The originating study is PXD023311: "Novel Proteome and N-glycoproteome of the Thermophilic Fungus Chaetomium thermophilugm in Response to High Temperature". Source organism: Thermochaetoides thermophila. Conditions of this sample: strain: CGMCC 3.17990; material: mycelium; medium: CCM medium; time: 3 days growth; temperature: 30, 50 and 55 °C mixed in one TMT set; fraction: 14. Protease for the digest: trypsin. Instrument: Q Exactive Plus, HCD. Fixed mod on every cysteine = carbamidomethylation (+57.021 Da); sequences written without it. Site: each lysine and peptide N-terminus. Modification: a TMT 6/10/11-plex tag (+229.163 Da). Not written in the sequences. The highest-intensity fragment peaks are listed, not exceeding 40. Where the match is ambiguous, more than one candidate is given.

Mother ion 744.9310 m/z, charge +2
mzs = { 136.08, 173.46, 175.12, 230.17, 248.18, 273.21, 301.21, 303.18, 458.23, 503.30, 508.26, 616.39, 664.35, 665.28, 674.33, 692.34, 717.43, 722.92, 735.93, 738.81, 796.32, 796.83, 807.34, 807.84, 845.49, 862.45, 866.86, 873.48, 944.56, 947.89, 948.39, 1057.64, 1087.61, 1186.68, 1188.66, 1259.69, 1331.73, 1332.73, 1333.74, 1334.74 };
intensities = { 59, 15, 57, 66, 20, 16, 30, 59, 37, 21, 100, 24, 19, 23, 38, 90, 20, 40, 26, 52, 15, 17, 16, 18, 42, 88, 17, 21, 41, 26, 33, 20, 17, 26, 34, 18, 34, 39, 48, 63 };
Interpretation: ATTLTQVLEQR [near certain, 99%]
Modifications: only the fixed ones; Monoisotopic mass: 1487.8510 Da; From protein: Tr-type G domain-containing protein (CTHT_0037850, G0S877); Location: 354-364; Organism: Chaetomium thermophilum; Observed mass: 1487.847 Da; Order taken from the database: none
Labelled peaks:
- y(1), 175.12
- tag ion, 230.17
- a(1), 273.21
- b(1), 301.21
- y(2), 303.18
- b(3), 503.30
- b(4), 616.39
- b(5), 717.43
- prec-H2O++, 735.93
- b(6), 845.49
- y(7), 873.48
- b(7), 944.56
- b(8), 1057.64
- y(9), 1087.61
- b(9), 1186.68
- y(10), 1188.66